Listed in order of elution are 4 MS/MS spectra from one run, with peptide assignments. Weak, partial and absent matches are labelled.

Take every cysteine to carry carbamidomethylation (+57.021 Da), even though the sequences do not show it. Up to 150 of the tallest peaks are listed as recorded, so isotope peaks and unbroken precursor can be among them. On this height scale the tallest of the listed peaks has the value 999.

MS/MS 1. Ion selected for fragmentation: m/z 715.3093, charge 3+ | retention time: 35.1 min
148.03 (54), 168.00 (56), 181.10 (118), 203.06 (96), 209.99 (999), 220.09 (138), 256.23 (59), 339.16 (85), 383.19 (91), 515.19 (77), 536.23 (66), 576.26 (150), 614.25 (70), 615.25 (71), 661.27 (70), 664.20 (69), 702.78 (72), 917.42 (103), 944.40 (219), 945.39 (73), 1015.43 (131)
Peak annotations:
- 944.40: b8
- 576.26: y6
- 220.09: y2
- 1015.43: b9
- 203.06: y2-NH3
- 702.78: b13-NH3++
Shortlist:
1. DRNNNCGIATM[Oxidation]ASFPTASSN	0.60

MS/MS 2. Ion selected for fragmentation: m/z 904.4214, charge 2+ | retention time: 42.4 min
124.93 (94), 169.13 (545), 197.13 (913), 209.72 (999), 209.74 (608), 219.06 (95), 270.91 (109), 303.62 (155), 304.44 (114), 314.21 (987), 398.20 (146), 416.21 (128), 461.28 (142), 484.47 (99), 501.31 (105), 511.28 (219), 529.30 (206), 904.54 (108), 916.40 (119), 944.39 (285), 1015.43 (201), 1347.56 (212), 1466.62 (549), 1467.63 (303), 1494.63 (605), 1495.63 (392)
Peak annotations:
- 314.21: y3
- 1494.63: b14
- 1495.63: b14 iso1
- 944.39: b8
- 1347.56: b13
- 1015.43: b9
- 461.28: y4
- 916.40: a8
Shortlist:
1. NRDNNCGIASSASFPVV	0.90

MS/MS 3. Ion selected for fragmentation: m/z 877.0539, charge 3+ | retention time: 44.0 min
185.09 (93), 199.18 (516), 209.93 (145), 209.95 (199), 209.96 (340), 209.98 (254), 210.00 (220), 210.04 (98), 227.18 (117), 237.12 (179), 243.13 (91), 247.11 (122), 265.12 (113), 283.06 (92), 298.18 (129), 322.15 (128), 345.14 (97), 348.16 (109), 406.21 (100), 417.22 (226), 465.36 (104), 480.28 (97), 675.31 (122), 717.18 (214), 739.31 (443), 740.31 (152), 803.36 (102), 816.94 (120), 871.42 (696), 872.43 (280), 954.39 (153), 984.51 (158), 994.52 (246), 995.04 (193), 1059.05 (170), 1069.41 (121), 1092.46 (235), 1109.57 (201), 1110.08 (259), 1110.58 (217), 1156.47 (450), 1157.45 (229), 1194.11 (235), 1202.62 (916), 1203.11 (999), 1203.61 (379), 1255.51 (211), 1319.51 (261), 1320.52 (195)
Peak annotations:
- 1156.47: y10
- 739.31: y6
- 1319.51: y11
- 1320.52: y11 iso1
- 237.12: a2
- 954.39: y8
- 247.11: b2-H2O
- 1069.41: y9
- 265.12: b2
- 348.16: b3-H2O
- 803.36: y7-CH4SO
- 406.21: y3
- 345.14: TDQ internal
Shortlist:
1. YTTTLVTDQTWYSDSQGM[Oxidation]EMQK	0.85
2. YTTTLVTDQTWYSDSQGMEM[Oxidation]QK	0.05
Same sequence; the site is what is uncertain.

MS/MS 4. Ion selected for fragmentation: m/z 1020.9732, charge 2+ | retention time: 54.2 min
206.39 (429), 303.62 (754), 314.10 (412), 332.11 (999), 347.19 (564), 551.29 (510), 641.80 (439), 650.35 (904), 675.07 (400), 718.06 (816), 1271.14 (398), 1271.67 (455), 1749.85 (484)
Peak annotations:
- 332.11: b3
- 650.35: y6
- 347.19: y3
- 551.29: y5
- 314.10: b3-H2O
Shortlist:
1. SDEITCNLCNAIVGFAEK	0.60

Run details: This sample is of Dictyostelium discoideum origin. Sample conditions: material: culture supernatant (secretome); treatment: starvation; time: 6 h; medium: phosphate buffer-sorbitol with 100 µM CaCl2. Protein digestion was performed with trypsin. The mass spectrometer was Q Exactive.